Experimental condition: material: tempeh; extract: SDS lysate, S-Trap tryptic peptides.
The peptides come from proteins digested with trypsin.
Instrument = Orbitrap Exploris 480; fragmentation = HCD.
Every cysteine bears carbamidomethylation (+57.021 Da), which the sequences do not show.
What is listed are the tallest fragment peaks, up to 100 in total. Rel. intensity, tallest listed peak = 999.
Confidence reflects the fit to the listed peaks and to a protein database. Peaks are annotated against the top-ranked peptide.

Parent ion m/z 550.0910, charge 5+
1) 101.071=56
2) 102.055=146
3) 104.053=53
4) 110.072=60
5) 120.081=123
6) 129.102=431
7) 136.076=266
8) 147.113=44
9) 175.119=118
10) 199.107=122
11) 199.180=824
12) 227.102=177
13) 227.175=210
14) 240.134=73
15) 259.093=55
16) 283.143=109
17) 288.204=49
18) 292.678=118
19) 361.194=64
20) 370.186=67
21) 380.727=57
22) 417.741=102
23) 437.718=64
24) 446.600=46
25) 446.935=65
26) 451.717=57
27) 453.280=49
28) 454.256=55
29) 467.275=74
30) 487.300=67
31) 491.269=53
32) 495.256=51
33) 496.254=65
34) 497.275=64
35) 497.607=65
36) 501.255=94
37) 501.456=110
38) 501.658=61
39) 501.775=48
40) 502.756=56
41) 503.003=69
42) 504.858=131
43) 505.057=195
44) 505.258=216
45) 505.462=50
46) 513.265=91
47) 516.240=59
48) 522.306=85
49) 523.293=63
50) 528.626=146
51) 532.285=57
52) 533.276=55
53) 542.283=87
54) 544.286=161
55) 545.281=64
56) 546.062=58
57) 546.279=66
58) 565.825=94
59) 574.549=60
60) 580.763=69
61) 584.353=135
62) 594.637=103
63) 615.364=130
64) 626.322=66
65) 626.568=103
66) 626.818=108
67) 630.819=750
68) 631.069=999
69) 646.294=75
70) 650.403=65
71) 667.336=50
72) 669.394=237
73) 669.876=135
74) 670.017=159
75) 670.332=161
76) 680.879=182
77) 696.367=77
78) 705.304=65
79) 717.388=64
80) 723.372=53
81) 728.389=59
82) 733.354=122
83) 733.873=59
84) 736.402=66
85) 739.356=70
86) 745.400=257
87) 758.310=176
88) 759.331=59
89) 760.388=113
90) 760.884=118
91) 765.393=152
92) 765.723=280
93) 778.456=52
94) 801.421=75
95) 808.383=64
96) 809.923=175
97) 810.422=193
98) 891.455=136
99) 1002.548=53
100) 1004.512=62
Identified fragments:
101.071 immonium Q
102.055 immonium E
104.053 immonium M
110.072 immonium H
136.076 immonium Y
175.119 y1
199.180 a2
227.175 b2
288.204 y2
454.256 y11+++
497.275 y12+++
497.607 y12+++ 13C
501.775 y8++
504.858 y21^5
505.057 y21^5 13C
505.258 y21^5 13C2
505.462 y21^5 13C3
513.265 int PEKGT
522.306 y4
565.825 y9++
594.637 y14+++
615.364 y10++
650.403 y5
680.879 y11++
736.402 y12-H2O++
745.400 y12++
765.393 y19+++
765.723 y19+++ 13C
778.456 y6
801.421 y13-NH3++
809.923 y13++
810.422 y13++ 13C
891.455 y14++
1002.548 y8
1004.512 y16++
Suggested sequence: LLPEKGTPEYEEMVKSHQKAYLR (prob. 99%)
Chemical formula: C123H196N32O37S; Error: +1.0 ppm; Bond coverage: 15 of 22; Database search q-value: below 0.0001; Stretches of unproven order: P3-E4, K5-T7, P8-E9, S16-H17, A20-Y21